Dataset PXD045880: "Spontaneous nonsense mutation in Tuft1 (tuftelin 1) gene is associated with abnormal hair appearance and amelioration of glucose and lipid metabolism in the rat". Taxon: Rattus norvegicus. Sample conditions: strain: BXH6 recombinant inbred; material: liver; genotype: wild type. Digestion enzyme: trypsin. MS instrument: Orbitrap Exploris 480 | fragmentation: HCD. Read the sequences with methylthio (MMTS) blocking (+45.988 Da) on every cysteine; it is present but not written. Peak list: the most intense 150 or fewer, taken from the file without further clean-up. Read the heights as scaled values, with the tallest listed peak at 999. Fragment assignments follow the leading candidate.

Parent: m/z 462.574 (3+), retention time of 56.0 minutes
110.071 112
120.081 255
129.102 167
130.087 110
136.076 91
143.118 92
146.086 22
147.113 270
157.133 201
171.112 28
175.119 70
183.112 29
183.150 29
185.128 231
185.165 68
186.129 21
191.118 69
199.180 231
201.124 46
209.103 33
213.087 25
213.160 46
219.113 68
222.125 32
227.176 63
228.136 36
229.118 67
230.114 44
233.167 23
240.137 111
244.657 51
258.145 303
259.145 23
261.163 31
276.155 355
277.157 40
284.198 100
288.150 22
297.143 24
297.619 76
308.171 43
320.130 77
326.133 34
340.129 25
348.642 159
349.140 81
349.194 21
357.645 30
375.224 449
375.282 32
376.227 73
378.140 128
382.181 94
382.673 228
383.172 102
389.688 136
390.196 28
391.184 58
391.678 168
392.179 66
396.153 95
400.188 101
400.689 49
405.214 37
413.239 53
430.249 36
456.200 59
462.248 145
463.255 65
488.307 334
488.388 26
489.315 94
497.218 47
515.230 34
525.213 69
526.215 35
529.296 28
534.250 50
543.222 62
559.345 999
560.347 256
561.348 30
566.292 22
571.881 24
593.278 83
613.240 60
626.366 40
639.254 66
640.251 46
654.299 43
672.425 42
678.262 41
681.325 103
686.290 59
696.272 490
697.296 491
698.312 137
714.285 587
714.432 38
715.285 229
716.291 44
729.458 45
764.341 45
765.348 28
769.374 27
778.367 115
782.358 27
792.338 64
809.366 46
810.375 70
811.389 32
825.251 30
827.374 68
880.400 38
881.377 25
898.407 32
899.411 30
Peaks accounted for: 559.35: y5, 714.29: b6, 696.27: b6-H2O, 375.22: y3, 276.16: y2, 488.31: y4, 258.15: y2-H2O, 147.11: y1, 560.35: y5 13C, 120.08: imm F, 185.13: int. IA, 715.29: b6 13C, 157.13: int. IA-CO, 129.10: y1-H2O, 348.64: b6-H2O^2, 378.14: b3-H2O, 110.07: imm H, 130.09: y1-NH3, 284.20: int. ALV, 396.15: b3, 489.32: y4 13C, 143.12: int. GI-CO, 349.14: b6-H2O^2 13C, 320.13: b5-H2O^2, 376.23: y3 13C, 525.21: b4-H2O, 827.37: b7, 185.17: int. LV-CO, 229.12: int. VE, 639.25: b5-H2O, 543.22: b4, 456.20: int. HFNG, 686.29: a6, 413.24: int. ALVE, 244.66: y4^2, 640.25: b5-H2O 13C, 809.37: b7-H2O, 213.16: int. LV, 201.12: int. VE-CO, 729.46: y7, 716.29: b6 13C2, 672.43: y6, 277.16: y2 13C, 880.40: b8-H2O, 526.22: b4-H2O 13C, 898.41: b8, 561.35: y5 13C2, 357.65: b6^2, 899.41: b8 13C, 171.11: int. GI, 881.38: b8-NH3
ID: EEHFNGIALVEK
Chance of being right: 99%
Next best: none
Mods: none; Molecular formula: C62H96N16O20; Bonds covered: 9 of 11